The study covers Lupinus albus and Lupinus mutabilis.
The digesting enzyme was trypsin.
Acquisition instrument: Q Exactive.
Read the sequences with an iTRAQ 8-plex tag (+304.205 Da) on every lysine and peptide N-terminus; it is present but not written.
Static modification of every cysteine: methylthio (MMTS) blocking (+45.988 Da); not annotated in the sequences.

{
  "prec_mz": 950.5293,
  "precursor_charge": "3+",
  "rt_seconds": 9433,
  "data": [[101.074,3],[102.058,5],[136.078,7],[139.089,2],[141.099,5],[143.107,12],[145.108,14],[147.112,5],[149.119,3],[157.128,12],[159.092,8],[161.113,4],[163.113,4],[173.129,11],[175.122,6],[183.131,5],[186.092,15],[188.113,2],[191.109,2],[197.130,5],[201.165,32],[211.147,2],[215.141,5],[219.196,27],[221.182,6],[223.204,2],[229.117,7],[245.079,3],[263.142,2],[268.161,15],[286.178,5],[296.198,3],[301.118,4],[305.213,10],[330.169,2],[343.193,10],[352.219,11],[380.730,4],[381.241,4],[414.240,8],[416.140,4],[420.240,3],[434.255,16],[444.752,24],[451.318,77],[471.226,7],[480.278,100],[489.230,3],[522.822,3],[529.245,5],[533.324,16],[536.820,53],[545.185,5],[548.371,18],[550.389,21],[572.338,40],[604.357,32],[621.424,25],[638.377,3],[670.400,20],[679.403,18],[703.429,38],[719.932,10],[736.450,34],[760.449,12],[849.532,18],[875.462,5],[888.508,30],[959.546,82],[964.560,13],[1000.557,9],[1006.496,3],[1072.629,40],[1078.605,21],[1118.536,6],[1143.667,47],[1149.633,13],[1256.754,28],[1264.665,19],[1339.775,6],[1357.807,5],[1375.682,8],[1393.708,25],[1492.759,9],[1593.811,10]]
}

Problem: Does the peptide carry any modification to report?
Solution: No, there is none to report.

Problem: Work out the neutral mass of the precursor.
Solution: Multiplying (m/z − 1.00728) by 3 gives a neutral mass of 2848.566 Da.

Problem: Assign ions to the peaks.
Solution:
- y1 +K, 451.318
- y2 +V, 550.389
- y3 +A, 621.424
- y4 +D, 736.450
- y5 +I, 849.532
- y6 +D, 964.560
- y7 +N, 1078.605
- y8 +A, 1149.633
- y9 +D, 1264.665
- y10 +E, 1393.708
- y12 +TV, 1593.811
- b1 +E, 434.255
- b2 +V, 533.324
- b3 +A, 604.357
- b4 +V, 703.429
- b5 +G, 760.449
- b6 +Q, 888.508
- b7 +A, 959.546
- b8 +I, 1072.629
- b9 +A, 1143.667
- b10 +I, 1256.754
- b11 +T, 1357.807
- b11-H2O, 1339.775
- internal VE, 229.117
- internal AIT, 286.178
- internal TVE, 330.169
- internal DAND, 416.140
- whole tag, 305.213

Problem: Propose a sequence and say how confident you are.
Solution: EVAVGQAIAITVEDANDIDAVK
Match confidence: near certain, 99%

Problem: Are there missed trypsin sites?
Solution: Missed sites: 0.